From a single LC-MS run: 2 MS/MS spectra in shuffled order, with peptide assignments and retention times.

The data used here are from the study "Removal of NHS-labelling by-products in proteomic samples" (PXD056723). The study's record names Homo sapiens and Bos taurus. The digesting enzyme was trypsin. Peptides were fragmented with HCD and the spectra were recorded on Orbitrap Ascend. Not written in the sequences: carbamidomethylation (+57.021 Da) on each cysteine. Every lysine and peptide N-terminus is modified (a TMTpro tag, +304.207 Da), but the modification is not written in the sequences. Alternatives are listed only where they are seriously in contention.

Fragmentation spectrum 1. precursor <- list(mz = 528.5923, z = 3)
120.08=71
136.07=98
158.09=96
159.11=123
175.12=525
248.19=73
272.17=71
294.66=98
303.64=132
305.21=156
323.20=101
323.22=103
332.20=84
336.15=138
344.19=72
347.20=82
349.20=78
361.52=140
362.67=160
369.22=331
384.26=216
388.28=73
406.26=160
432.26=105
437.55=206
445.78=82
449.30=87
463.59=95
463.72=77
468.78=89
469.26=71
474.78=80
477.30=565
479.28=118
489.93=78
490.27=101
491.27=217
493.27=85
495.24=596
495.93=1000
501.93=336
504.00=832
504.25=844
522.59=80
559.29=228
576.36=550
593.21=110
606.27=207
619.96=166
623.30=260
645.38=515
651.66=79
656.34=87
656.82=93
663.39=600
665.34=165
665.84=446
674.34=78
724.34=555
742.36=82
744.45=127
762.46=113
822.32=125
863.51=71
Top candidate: TAVSVTQGGHS[Phospho]R
Confidence: 0.99
Not ruled out: -
Peak assignments:
m/z 175.12: y_1
m/z 593.21: y_5
m/z 822.32: y_7
m/z 406.26: b_1
m/z 477.30: b_2
m/z 576.36: b_3
m/z 663.39: b_4
m/z 762.46: b_5
m/z 863.51: b_6
m/z 158.09: y_1-NH3
m/z 495.24: y_5-H3PO4
m/z 623.30: y_6-H3PO4
m/z 724.34: y_7-H3PO4
m/z 362.67: y_7-H3PO4(2+)
m/z 645.38: b_4-H2O
m/z 744.45: b_5-H2O
m/z 656.34: b_11-H3PO4(2+)
m/z 449.30: a_2
m/z 495.93: precursor-H3PO4(3+)
m/z 522.59: precursor-H2O(3+)
m/z 305.21: tag ion
Recorded at 28.1 min

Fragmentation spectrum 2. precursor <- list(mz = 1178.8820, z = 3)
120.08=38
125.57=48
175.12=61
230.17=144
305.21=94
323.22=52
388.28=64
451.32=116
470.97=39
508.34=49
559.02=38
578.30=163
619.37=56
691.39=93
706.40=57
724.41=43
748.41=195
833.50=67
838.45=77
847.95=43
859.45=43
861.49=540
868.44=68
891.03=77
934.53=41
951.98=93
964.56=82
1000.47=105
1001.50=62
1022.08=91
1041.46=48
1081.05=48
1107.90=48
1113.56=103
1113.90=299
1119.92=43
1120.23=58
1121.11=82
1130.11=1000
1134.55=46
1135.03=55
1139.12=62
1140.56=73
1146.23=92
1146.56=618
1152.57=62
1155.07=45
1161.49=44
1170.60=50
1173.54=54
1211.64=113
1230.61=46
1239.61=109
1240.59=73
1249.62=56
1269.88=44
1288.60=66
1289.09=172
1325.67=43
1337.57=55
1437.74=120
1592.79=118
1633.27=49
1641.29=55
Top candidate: TGDLGIPPNPEDRS[Phospho]PS[Phospho]PEPIYNSEGK
Confidence: 0.99
Not ruled out: -
Peak assignments:
m/z 451.32: y_1
m/z 508.34: y_2
m/z 724.41: y_4
m/z 838.45: y_5
m/z 1001.50: y_6
m/z 1211.64: y_8
m/z 1437.74: y_10
m/z 1337.57: y_20(2+)
m/z 578.30: b_3
m/z 691.39: b_4
m/z 748.41: b_5
m/z 861.49: b_6
m/z 619.37: y_3-H2O
m/z 706.40: y_4-H2O
m/z 1288.60: y_20-H3PO4(2+)
m/z 868.44: b_14-H3PO4(2+)
m/z 1000.47: b_16-H3PO4(2+)
m/z 833.50: a_6
m/z 1146.23: precursor-H3PO4(3+)
m/z 305.21: tag ion
Recorded at 94.4 min